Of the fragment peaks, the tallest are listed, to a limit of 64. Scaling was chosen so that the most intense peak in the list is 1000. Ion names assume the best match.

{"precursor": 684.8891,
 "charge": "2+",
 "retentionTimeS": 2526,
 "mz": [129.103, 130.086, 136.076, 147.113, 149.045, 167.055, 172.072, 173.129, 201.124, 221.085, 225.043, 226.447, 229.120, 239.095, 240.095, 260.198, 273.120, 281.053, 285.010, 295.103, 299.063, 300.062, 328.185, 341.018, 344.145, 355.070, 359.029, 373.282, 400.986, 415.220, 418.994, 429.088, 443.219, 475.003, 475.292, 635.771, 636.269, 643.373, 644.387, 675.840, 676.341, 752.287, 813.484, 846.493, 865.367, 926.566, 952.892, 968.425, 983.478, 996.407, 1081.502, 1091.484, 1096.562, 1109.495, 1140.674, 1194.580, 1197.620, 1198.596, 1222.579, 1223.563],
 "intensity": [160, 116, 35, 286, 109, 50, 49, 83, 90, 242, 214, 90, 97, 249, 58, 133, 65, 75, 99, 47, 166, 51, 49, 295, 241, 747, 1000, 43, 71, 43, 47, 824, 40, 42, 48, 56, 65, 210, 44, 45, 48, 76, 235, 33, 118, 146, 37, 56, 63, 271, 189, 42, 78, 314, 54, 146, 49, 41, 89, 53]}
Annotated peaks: 147.11: y1 | 260.20: y2 | 475.29: y4 | 643.37: y6 | 813.48: y8 | 926.57: y9 | 1140.67: y11 | 229.12: b2 | 344.15: b3 | 443.22: b4 | 129.10: y1-H2O | 130.09: y1-NH3 | 201.12: a2 | 415.22: a4
First choice: VEDVLGLPANTLK
Estimated confidence: 99%
Elemental formula: C61H105N15O20 | Neutral mass: 1367.764 Da | Residues the ladder does not order: V1-E2, G6-L7, P8-A9, N10-T11

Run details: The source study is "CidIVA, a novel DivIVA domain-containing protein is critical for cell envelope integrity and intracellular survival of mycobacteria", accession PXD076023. Experimental condition: organism: Mycobacterium smegmatis; material: cell lysate immunoprecipitate; treatment: anti-FLAG pull-down; time: 12 h growth. Peptides were generated by digestion with trypsin. Fragmentation: HCD; instrument: orbitrap.